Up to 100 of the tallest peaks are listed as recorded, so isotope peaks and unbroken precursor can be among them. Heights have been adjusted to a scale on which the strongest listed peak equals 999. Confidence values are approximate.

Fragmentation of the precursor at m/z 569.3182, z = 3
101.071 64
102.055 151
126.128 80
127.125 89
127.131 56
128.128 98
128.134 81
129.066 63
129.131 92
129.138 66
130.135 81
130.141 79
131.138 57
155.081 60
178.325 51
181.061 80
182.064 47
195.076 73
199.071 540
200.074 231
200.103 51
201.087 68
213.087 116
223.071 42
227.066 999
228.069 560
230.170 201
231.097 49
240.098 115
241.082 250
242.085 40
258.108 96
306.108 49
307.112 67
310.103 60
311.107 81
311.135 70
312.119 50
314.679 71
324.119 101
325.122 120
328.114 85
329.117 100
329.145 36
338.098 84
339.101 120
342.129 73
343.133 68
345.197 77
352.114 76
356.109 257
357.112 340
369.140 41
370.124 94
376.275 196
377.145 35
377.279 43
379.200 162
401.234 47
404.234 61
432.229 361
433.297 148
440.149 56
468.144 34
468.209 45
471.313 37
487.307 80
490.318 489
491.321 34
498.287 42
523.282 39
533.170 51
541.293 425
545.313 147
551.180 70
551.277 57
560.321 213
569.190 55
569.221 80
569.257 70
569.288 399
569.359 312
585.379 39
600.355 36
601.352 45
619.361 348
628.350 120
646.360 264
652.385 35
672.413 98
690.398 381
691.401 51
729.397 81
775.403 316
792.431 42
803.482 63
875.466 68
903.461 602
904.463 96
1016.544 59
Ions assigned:
101.071: imm. Q
102.055: imm. E
126.128: reporter ion
127.125: reporter ion
127.131: reporter ion
128.128: reporter ion
128.134: reporter ion
129.131: reporter ion
129.138: reporter ion
130.135: reporter ion
130.141: reporter ion
131.138: reporter ion
230.170: cleaved tag
240.098: int. AEG-H2O
258.108: int. AEG
376.275: y1
377.279: y1 M+1
404.234: a2
432.229: b2
433.297: y2
490.318: y3
491.321: y3 M+1
545.313: b3
601.352: y4-H2O
619.361: y4
628.350: b4-H2O
646.360: b4
690.398: y5
691.401: y5 M+1
775.403: b5
803.482: y6
875.466: a6
903.461: b6
904.463: b6 M+1
1016.544: b7
Candidates:
1. (tmt)-SDLTEQIAEGGK(tmt) - 99%
Molecular formula: C67[13C]8H126N16[15N]2O26; Calculated mass: 1704.9300 Da; Matched intensity: 40%; Bond coverage: 10 of 11; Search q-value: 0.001; Observed mass: 1704.933 Da; Cleavage: one end was not made by the enzyme; Residues whose order the peaks leave open: S1-D2

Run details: Organism: Mus musculus. The study asks how the natural compound Corylin delays aging in mice, using proteome, phosphoproteome and lysine acetylome profiling of quadriceps, kidney and liver from male and female mice. Young, aged, and aged Corylin-treated mice are compared, with samples multiplexed by TMT 10-plex labeling alongside a pooled reference channel. These runs are the phosphoproteome part. Sample conditions: strain: C57BL/6J; material: quadriceps muscle; extract: TiO2 phosphopeptide enrichment (acetyl-lysine flow-through); sex: female; mixed groups: young, aged, aged + Corylin, pooled reference. The peptides come from proteins digested with trypsin. Acquisition instrument: Orbitrap Fusion Lumos.